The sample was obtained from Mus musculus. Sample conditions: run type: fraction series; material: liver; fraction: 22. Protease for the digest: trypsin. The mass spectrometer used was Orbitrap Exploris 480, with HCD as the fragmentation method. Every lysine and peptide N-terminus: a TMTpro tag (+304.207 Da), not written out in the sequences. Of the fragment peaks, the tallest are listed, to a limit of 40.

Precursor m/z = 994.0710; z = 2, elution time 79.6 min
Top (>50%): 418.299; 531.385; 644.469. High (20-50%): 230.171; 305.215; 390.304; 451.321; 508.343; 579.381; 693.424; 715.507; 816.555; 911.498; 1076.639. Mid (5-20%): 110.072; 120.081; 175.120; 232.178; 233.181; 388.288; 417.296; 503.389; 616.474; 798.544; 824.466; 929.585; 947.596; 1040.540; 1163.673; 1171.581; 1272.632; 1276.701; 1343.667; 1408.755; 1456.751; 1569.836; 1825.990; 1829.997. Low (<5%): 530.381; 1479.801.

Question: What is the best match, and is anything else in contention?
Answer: LLLATMESMNAGK
How sure: very high, 99%

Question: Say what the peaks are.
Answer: 305.215 is tag ion, 390.304 is a(1), 418.299 is b(1), 451.321 is y(1), 503.389 is a(2), 508.343 is y(2), 531.385 is b(2), 579.381 is y(3), 616.474 is a(3), 644.469 is b(3), 693.424 is y(4), 715.507 is b(4), 798.544 is b(5)-H2O, 816.555 is b(5), 824.466 is y(5), 911.498 is y(6), 929.585 is b(6)-H2O, 947.596 is b(6), 1040.540 is y(7), 1076.639 is b(7), 1163.673 is b(8), 1171.581 is y(8), 1272.632 is y(9), 1276.701 is b(9)-H2O, 1343.667 is y(10), 1408.755 is b(10), 1456.751 is y(11), 1479.801 is b(11), 1569.836 is y(12)

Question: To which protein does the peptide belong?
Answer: Aldehyde dehydrogenase, cytosolic 1 (Aldh1a7, O35945), residues 101 to 113.